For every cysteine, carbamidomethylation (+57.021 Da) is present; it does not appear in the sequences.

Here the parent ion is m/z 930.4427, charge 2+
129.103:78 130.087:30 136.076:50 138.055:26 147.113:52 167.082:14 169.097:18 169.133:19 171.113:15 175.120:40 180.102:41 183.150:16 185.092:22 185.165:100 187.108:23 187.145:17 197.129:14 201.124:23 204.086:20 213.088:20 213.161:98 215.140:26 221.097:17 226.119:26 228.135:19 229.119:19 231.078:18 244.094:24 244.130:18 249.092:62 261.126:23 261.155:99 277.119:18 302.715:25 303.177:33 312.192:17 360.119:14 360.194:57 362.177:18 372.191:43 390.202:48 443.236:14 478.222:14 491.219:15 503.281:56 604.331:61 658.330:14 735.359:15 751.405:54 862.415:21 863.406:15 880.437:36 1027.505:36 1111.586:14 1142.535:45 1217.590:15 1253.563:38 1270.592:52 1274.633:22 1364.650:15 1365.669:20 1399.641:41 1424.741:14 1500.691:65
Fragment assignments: {"y1": 147.113, "y2": 261.155, "y3": 390.202, "y4": 503.281, "y5": 604.331, "y6": 751.405, "y7": 880.437, "y8": 1027.505, "y9": 1142.535, "y10": 1270.592, "y11": 1399.641, "y12": 1500.691, "b2": 213.161, "b3": 360.194, "y1-H2O": 129.103, "y1-NH3": 130.087, "y2-NH3": 244.130, "y3-H2O": 372.191, "y7-H2O": 862.415, "y7-NH3": 863.406, "y10-NH3": 1253.563, "b4-H2O": 443.236, "a2": 185.165, "TL-CO internal": 187.145, "TL-H2O internal": 197.129, "TL internal": 215.140, "M[Oxidation]T-CO internal": 221.097, "M[Oxidation]T-H2O internal": 231.078, "QD internal": 244.094, "M[Oxidation]T internal": 249.092, "LM[Oxidation] internal": 261.126, "FE internal": 277.119, "LM[Oxidation]T internal": 362.177, "LM[Oxidation]TE internal": 491.219}
Suggested sequence: VLM[Oxidation]TEQDFEFTLENK
Reliability: high, 99%
Elemental formula: C82H126N18O29S
Theoretical neutral mass: 1858.8659 Da
Precursor mass error: +2.7 ppm
Neutral mass: 1858.871 Da
Peptide ends: one end was not made by the enzyme

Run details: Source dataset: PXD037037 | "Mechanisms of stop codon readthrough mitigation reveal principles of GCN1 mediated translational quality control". The study's record names Caenorhabditis elegans and Homo sapiens. Peptides were produced with trypsin as the protease. The instrument in this experiment was Q Exactive HF; ions were fragmented by HCD.